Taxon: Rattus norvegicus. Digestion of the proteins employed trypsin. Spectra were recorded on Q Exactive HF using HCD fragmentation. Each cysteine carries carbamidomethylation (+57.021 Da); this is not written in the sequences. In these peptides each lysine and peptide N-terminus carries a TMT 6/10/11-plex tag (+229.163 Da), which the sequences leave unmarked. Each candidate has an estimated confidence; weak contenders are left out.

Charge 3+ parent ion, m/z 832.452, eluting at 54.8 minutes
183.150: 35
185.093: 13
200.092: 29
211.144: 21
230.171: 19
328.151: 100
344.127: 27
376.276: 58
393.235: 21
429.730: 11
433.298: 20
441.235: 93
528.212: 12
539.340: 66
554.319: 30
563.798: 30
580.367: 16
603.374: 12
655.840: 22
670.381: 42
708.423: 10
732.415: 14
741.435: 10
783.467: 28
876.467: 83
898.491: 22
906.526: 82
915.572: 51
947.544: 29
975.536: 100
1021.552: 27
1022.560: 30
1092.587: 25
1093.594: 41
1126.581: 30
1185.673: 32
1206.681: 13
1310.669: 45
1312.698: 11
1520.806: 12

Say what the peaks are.
y_1 +K at 376.276 | y_2 +Y at 539.340 | y_3 +M at 670.381 | y_4 +L at 783.467 | y_5 +D at 898.491 | y_7 +PM at 1126.581 | y_7++ at 563.798 | y_9 +PS at 1310.669 | y_9++ at 655.840 | y_11 +PL at 1520.806 | b_1 +Y at 393.235 | b_3 +PL at 603.374 | b_4 +E at 732.415 | b_6 +SG at 876.467 | b_7 +V at 975.536 | b_9 +PL at 1185.673 | y_5-NH3++ at 441.235 | a_7 at 947.544 | internal-PL-CO at 183.150 | internal-PS at 185.093 | internal-PL at 211.144 | internal-PMD at 344.127 | internal-PSPMD at 528.212 | whole tag at 230.171

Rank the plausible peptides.
YPLESGVPLPSPMDLMYK - firm, 99%

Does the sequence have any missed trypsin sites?
It has none.

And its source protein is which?
1-phosphatidylinositol 4,5-bisphosphate phosphodiesterase beta-1 (Plcb1, P10687), residues 444 to 461.

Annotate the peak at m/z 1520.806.
Ion: y_11. m/z: 1520.806. Corresponds to the last 11 residues (PLPSPMDLMYK), charge 1+.

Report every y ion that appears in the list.
y1, y2, y3, y4, y5, y7, y9 and y11.